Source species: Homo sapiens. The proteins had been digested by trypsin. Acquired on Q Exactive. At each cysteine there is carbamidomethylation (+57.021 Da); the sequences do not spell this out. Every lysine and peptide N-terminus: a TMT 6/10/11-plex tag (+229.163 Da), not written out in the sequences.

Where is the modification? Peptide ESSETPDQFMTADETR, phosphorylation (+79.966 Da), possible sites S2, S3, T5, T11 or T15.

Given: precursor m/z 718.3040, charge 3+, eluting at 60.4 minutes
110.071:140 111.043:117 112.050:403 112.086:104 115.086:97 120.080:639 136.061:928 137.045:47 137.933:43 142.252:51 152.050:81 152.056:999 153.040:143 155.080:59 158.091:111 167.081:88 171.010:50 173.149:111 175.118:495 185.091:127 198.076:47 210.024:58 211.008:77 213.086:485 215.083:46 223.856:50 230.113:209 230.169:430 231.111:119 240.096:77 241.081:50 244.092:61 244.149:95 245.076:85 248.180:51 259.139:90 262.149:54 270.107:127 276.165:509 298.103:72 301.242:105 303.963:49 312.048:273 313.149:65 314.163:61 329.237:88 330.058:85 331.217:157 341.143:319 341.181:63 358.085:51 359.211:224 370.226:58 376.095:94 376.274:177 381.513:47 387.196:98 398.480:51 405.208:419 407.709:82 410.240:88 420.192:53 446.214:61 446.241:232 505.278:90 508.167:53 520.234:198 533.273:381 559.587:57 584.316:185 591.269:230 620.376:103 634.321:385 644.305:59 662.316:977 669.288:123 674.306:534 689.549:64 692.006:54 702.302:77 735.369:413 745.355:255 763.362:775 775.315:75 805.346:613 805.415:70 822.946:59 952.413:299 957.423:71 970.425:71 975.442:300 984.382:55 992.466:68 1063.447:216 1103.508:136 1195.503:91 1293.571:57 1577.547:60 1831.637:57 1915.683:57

Compatible with y2 at 276.165, y3 at 405.208 and y5 at 591.269: T11. Not compatible: T15. A modification at T11 accounts for b5 at 763.362, b7 at 975.442 and b8 at 1103.508, whereas one at T5 does not. With the modification on T11 there is a fit to b3 at 533.273, b4 at 662.316 and b5 at 763.362; with it on S3 there is not. The answer is T11, corresponding to ESSETPDQFMT[Phospho]ADETR.

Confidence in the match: almost certain, 99%
Fragment annotation:
m/z 175.118: y1
m/z 276.165: y2
m/z 405.208: y3
m/z 520.234: y4
m/z 591.269: y5
m/z 359.211: b1
m/z 446.241: b2
m/z 533.273: b3
m/z 662.316: b4
m/z 763.362: b5
m/z 975.442: b7
m/z 1103.508: b8
m/z 158.091: y1-NH3
m/z 259.139: y2-NH3
m/z 387.196: y3-H2O
m/z 674.306: y6-H3PO4
m/z 805.346: y7-H3PO4
m/z 952.413: y8-H3PO4
m/z 1195.503: y10-H3PO4
m/z 644.305: b4-H2O
m/z 745.355: b5-H2O
m/z 957.423: b7-H2O
m/z 331.217: a1
m/z 505.278: a3
m/z 634.321: a4
m/z 735.369: a5
m/z 185.091: internal PD-CO
m/z 213.086: internal PD
m/z 244.092: internal DQ
m/z 245.076: internal DE
m/z 341.143: internal PDQ
m/z 112.086: Imm-R-NH3
m/z 120.080: Imm-F
m/z 230.169: cleaved tag